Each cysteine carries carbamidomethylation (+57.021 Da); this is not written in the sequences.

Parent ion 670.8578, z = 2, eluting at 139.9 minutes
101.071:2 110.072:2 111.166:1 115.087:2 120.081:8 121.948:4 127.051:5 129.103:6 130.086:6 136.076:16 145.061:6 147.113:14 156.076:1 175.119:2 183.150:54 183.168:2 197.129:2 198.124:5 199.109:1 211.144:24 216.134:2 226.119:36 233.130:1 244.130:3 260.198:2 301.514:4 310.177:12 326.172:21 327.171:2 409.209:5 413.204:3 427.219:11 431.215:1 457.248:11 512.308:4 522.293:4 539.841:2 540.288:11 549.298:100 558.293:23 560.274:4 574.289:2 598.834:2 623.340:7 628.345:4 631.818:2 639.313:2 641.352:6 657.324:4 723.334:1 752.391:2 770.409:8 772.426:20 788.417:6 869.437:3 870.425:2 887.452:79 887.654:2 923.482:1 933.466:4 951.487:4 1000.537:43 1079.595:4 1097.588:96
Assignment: GSVPLDTITFYK - near certain
Modified residues: none; Formula: C63H97N13O19; Calculated mass: 1339.7024 Da; Intensity explained: 86%; Bond coverage: 9 of 11; Source protein: Endoplasmic reticulum resident protein 29 (ERP29, P81628)
Marked peaks: 120.081: imm. F, 127.051: b2-H2O+, 129.103: y1-H2O+, 130.086: y1-NH3+, 136.076: imm. Y, 145.061: b2+, 147.113: y1+, 183.150: int PL-CO, 197.129: int VP, 211.144: int PL, 216.134: a3+, 226.119: b3-H2O+, 244.130: b3+, 310.177: y2+, 326.172: int PLD, 427.219: int PLDT, 431.215: int DTIT, 457.248: y3+, 540.288: y4-H2O+, 549.298: y9++, 558.293: y4+, 598.834: y10++, 641.352: int PLDTIT, 772.426: y6+, 869.437: y7-H2O+, 870.425: y7-NH3+, 887.452: y7+, 1000.537: y8+, 1097.588: y9+

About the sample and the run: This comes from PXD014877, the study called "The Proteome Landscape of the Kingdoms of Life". Experimental condition: organism: Gallus gallus; fraction: high-pH fraction 7. The peptides result from digestion with trypsin. Fragmentation by HCD; spectra measured on Q Exactive.